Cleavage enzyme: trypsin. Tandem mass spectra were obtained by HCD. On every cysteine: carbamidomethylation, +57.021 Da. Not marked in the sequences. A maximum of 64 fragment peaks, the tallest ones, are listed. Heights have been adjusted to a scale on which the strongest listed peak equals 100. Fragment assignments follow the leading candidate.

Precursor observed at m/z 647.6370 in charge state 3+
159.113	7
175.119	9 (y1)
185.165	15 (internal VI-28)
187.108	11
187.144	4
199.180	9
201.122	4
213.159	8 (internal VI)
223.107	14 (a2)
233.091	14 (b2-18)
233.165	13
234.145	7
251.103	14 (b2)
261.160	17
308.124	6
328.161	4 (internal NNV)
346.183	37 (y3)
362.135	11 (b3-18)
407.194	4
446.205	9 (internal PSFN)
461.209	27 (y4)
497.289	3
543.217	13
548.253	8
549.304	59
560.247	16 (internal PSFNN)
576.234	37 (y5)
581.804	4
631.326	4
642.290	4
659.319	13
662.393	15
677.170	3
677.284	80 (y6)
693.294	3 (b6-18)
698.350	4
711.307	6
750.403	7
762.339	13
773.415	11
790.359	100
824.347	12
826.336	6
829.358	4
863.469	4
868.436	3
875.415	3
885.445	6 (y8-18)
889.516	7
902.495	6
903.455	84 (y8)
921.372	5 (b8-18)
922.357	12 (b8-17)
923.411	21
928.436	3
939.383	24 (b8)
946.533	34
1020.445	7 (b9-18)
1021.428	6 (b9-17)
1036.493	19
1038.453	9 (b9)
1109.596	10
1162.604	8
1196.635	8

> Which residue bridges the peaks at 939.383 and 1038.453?
The separation is 99.070, consistent with valine (V) at residue mass 99.068.

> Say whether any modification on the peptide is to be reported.
No, none.

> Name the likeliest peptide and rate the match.
YSEPSFNNVIITDDNGR
Confidence: 0.99
Other contenders: none

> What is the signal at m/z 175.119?
The peak at m/z 175.119 comes from y1, that is, the last residue (R), charge 1+.

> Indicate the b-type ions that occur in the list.
b2, b8 and b9.

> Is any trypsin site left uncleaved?
None were missed.

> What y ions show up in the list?
y1, y3, y4, y5, y6 and y8.